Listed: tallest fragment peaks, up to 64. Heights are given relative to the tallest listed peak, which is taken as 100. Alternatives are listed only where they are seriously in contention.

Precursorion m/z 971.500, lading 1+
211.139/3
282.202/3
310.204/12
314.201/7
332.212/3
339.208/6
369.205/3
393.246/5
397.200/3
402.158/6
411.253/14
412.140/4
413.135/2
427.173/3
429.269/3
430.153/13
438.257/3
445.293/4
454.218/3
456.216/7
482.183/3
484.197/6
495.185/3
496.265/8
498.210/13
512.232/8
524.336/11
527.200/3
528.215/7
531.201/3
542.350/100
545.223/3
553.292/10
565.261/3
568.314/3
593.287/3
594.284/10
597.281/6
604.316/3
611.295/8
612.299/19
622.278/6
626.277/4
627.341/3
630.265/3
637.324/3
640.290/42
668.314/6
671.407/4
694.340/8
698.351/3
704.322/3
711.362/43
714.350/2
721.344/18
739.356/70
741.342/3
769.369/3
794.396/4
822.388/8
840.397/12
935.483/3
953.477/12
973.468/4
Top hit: GEDGAPLVTL (0.99)
Modifications: none | Monoisotopic mass: 970.4971 Da | Matched intensity: 67% | Bonds covered: 5 of 9 | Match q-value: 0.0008 | Organism: Homo sapiens | Measured neutral mass: 970.493 Da | Order taken from the database: G1-A5
Marked peaks: 211.139 int. PL, 310.204 int. PLV, 314.201 y3-H2O, 332.212 y3, 402.158 a5, 411.253 int. PLVT, 412.140 b5-H2O, 430.153 b5, 445.293 y4, 524.336 y5-H2O, 527.200 b6, 542.350 y5, 612.299 a7, 622.278 b7-H2O, 640.290 b7, 711.362 a8, 721.344 b8-H2O, 739.356 b8, 822.388 b9-H2O, 840.397 b9, 953.477 precursor-H2O

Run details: Sample: Homo sapiens. Pleural effusion cells lysed; HLA class I complexes immunoprecipitated with W6/32 on Protein A resin, eluted with 10% acetic acid, filtered through a 5 kDa cutoff; Evosep One Whisper 20 SPD, timsTOF Pro 2 DDA with iRT peptides. Conditions of this sample: material: pleural effusion cells; clinical group: epithelioid malignant pleural mesothelioma; extract: HLA class I peptides (W6/32 immunoprecipitation). The analysis was done without digesting the sample with a protease. The data come from Bruker Daltonics timsTOF series.